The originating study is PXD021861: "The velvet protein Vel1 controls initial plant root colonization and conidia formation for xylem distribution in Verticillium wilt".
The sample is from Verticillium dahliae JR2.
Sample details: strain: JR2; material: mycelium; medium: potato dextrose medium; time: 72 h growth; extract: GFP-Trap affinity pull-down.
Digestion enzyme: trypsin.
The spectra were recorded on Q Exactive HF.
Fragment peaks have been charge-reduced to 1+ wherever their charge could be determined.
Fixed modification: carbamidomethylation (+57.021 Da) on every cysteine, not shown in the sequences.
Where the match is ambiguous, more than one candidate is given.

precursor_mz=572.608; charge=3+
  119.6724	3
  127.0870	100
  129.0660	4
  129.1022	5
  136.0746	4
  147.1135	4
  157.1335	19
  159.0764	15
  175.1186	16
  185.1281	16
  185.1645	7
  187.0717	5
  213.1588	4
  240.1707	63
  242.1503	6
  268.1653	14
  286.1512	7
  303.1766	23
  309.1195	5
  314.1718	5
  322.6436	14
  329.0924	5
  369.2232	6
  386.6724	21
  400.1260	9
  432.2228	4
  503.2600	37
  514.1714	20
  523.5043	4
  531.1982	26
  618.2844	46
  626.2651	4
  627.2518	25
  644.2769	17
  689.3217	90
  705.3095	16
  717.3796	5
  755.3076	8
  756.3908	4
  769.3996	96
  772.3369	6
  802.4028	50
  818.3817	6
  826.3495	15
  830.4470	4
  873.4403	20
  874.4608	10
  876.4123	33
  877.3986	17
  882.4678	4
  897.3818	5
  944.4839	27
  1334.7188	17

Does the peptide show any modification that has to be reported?
Yes, the peptide carries cyclisation to pyroglutamate on the N-terminus.

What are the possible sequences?
[Gln->pyro-Glu]-QCQTLQVSVADAEQR, probability 0.90

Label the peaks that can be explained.
y1+ 175.12, y2+ 303.18, y3+ 432.22, y4+ 503.26, y5+ 618.28, y6+ 689.32, b3+ 400.13, y2-NH3+ 286.15

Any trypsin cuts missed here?
No missed cleavages.

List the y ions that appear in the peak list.
y1, y2, y3, y4, y5 and y6.